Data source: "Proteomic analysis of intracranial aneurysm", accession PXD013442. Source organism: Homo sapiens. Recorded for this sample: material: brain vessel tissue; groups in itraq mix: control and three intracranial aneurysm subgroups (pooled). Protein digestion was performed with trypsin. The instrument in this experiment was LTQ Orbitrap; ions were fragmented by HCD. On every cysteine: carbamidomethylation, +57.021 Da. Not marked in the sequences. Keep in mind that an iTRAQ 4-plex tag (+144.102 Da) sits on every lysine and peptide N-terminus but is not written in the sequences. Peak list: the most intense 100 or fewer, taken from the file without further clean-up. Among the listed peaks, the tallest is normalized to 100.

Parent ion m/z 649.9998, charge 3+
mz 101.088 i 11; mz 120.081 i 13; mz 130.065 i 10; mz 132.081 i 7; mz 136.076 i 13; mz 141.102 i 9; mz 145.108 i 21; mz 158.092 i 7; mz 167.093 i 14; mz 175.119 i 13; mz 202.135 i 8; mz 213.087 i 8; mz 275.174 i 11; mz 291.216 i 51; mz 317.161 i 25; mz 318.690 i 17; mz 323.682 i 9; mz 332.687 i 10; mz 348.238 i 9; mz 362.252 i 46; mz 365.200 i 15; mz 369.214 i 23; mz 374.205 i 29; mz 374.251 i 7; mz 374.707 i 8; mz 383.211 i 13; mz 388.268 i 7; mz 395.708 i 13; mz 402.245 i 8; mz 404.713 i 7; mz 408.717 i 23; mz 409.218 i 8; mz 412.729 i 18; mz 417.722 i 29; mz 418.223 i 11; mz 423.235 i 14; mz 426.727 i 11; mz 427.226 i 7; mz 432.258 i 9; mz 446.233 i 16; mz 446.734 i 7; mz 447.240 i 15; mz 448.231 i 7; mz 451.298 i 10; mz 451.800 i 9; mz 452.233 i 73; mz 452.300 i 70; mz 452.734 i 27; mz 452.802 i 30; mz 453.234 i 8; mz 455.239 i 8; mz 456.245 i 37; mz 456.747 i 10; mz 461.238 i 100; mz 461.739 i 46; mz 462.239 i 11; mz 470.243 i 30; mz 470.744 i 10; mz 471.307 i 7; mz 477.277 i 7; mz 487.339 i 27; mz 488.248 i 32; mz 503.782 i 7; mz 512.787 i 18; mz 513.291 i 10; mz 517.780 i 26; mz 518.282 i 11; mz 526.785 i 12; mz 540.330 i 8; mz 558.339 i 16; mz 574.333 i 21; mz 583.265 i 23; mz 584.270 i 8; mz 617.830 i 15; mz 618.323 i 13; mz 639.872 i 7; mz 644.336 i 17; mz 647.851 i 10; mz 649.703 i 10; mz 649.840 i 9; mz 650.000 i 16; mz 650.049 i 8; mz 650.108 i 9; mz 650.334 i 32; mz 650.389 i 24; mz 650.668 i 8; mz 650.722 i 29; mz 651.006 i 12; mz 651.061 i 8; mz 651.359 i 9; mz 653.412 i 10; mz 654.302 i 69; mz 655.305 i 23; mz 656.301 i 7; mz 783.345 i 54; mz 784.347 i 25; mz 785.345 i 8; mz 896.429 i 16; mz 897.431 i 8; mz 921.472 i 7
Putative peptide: KCSTSSLLEACTFR
ID confidence: 0.99
PTMs: only the fixed ones
Elemental formula: C76[13C]6H138N22[15N]2O26S2
Monoisotopic mass: 1946.9798 Da
Share of listed intensity explained: 42%
Bonds covered: 10 of 13
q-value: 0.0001
Source protein: Serotransferrin (TF, P02787)
Position in protein: 683-696
Species: Homo sapiens
Precursor neutral mass: 1946.978 Da
Fragment ions:
  175.119 y1
  423.235 y3
  583.265 y4
  654.302 y5
  783.345 y6
  896.429 y7
  332.687 b3^2+
  383.211 b4^2+
  426.727 b5^2+
  470.243 b6^2+
  526.785 b7^2+
  647.851 b9^2+
  158.092 y1-17
  323.682 b3-18^2+
  374.205 b4-18^2+
  417.722 b5-18^2+
  921.472 b6-18
  461.238 b6-18^2+
  517.780 b7-18^2+
  650.000 precursor^3+
  120.081 imm. F
  145.108 whole tag
  374.707 b4-18^2+ M+1
  418.223 b5-18^2+ M+1
  427.226 b5^2+ M+1
  461.739 b6-18^2+ M+1
  462.239 b6-18^2+ M+2
  470.744 b6^2+ M+1
  518.282 b7-18^2+ M+1
  584.270 y4 M+1
  650.334 precursor^3+ M+1
  650.668 precursor^3+ M+2
  651.006 precursor^3+ M+3
  655.305 y5 M+1
  784.347 y6 M+1
  785.345 y6 M+2
  897.431 y7 M+1